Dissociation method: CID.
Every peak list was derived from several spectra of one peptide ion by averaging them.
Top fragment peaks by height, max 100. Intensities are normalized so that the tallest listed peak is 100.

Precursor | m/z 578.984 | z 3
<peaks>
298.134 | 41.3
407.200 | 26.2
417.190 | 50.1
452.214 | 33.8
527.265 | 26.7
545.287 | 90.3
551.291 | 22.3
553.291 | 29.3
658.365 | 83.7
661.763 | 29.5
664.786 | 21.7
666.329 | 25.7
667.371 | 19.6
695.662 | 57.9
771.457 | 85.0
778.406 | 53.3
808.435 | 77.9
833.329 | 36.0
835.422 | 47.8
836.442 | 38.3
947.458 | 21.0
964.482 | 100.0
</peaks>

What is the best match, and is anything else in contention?
NSLHVNLGELLKPAET (99%)

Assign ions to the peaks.
298.134 = b3-NH3; 417.190 = y4; 452.214 = b4; 527.265 = y5-H2O; 545.287 = y5; 551.291 = b5; 658.365 = y6; 771.457 = y7; 778.406 = b7; 808.435 = b15 2+; 835.422 = b8; 947.458 = b9-NH3; 964.482 = b9

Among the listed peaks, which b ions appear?
b4, b5, b7, b8, b9 and b15.